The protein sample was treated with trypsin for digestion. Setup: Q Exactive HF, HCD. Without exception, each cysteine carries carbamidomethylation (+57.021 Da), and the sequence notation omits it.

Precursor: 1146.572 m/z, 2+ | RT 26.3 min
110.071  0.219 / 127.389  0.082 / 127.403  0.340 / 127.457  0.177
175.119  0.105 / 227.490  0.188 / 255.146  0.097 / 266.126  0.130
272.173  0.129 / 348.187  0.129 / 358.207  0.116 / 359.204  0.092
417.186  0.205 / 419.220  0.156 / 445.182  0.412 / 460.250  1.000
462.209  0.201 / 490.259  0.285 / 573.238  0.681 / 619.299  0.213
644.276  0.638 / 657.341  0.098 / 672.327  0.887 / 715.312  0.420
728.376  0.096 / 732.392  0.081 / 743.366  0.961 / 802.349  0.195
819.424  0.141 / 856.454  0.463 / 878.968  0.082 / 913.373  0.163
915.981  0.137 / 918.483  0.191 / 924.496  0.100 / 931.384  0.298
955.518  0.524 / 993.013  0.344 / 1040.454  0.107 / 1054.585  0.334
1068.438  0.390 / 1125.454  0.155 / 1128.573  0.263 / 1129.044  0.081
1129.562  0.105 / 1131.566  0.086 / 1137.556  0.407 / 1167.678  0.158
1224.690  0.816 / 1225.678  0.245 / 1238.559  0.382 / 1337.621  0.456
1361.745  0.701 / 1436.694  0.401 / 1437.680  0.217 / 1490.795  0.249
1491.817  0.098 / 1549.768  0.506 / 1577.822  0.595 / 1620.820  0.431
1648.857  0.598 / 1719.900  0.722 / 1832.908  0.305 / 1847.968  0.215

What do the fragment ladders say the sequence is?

Precursor neutral mass is 2291.129 Da (m/z 1146.572, charge state 2+).

y-ion ladder, read starting at the C-terminus, from H2O plus a proton (19.018):
y1 175.119: +156.101 = R
y2 272.173: +97.054 = P
y3 359.204: +87.031 = S
y4 460.250: +101.046 = T
y6 672.327: +212.077 = a gap that could be D + P
y7 743.366: +71.039 = A
y8 856.454: +113.088 = L/I
y9 955.518: +99.064 = V
y10 1054.585: +99.067 = V
y11 1167.678: +113.093 = L/I
y12 1224.690: +57.012 = G
y13 1361.745: +137.055 = H
y14 1490.795: +129.050 = E
y15 1577.822: +87.027 = S
y16 1648.857: +71.035 = A
y17 1719.900: +71.043 = A
y18 1847.968: +128.068 = Q
From the final y ion to the whole peptide (MH+): 444.17 = a stretch that the mass alone does not identify

b series, N-terminal end first, starting from the mass of a proton (1.007):
b(n) 445.182: +444.175 = a stretch that the mass alone does not identify
b(n) 573.238: +128.056 = Q
b(n) 644.276: +71.038 = A
b(n) 715.312: +71.036 = A
b(n) 802.349: +87.037 = S
b(n) 931.384: +129.035 = E
b(n) 1068.438: +137.054 = H
b(n) 1125.454: +57.016 = G
b(n) 1337.621: +212.167 = a gap that could be L/I + V
b(n) 1436.694: +99.073 = V
b(n) 1549.768: +113.074 = L/I
b(n) 1620.820: +71.052 = A
b(n) 1832.908: +212.088 = a gap that could be D + P

So far the sequence reads [444.175]QAASEHGLVVLA[212.088]TSPR, with masses in place of the unread parts. L = Leu or Ile.

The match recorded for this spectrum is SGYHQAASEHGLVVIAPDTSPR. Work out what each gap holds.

SGYH weighs 444.176, for the gap of 444.175.
PD weighs 212.080, for the gap of 212.088.
The whole peptide comes to 2291.129 Da, against 2291.129 measured.

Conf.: 0.99
Annotation: y1 = 175.119 | y2 = 272.173 | y3 = 359.204 | y4 = 460.250 | y6 = 672.327 | y7 = 743.366 | y8 = 856.454 | y9 = 955.518 | y10 = 1054.585 | y11 = 1167.678 | y12 = 1224.690 | y13 = 1361.745 | y14 = 1490.795 | y15 = 1577.822 | y16 = 1648.857 | y17 = 1719.900 | y18 = 1847.968 | y18^2 = 924.496 | y19^2 = 993.013 | b4 = 445.182 | b5 = 573.238 | b6 = 644.276 | b7 = 715.312 | b8 = 802.349 | b9 = 931.384 | b10 = 1068.438 | b11 = 1125.454 | b12 = 1238.559 | b13 = 1337.621 | b14 = 1436.694 | b15 = 1549.768 | b16 = 1620.820 | b18 = 1832.908 | y2-NH3 = 255.146 | y18-NH3^2 = 915.981 | b9-H2O = 913.373 | a4 = 417.186 | a10 = 1040.454 | parent-H2O^2 = 1137.556 | int(HQ) = 266.126 | immonium H = 110.071